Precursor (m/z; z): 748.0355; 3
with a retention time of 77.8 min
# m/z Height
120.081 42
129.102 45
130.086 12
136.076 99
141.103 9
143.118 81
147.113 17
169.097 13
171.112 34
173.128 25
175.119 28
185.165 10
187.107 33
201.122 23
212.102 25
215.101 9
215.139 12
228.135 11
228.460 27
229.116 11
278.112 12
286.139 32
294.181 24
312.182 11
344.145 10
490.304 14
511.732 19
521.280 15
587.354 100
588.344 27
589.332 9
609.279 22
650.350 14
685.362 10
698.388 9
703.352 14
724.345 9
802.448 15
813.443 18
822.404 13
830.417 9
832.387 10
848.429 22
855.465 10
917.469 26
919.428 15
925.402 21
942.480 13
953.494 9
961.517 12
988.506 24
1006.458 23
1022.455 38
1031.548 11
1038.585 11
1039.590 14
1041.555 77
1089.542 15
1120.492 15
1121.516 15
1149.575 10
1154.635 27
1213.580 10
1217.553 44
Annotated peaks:
y1 147.113
y6 650.350
y8 822.404
y9 925.402
y10 1022.455
y10++ 511.732
b2 201.122
b6 685.362
b7 848.429
b8 961.517
b10 1149.575
y1-H2O 129.102
y1-NH3 130.086
b7-H2O 830.417
a2 173.128
imm F 120.081
imm Y 136.076
Potential peptides:
1) TVSFHLYISTAPCGDGALFDK [near certain]
Formula: C102H152N24O31S
Monoisotopic mass: 2241.0776 Da
Precursor mass error: +3.1 ppm
Organism: Homo sapiens
Observed mass: 2241.085 Da
Stretches of unproven order: T1-V2, S3-L6, S9-T10, G14-D15, G16-D20
Likely co-fragmented peptide: VSLERLDLDLTADSQPPVFK (3+, m/z 748.40): b2 187.107, y2 294.181, y5 587.354, b7 813.443, y8 917.469, y9 988.506, b9 1041.555, b10 1154.635

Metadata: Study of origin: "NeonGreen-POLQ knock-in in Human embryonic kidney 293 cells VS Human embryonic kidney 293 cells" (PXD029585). Species: Homo sapiens. Conditions of this sample: strain: HEK-293T; material: nuclear extract; extract: mNeonGreen-Trap immunoprecipitation. Cleaved with trypsin. Spectra were recorded on Orbitrap Exploris 480 using HCD fragmentation.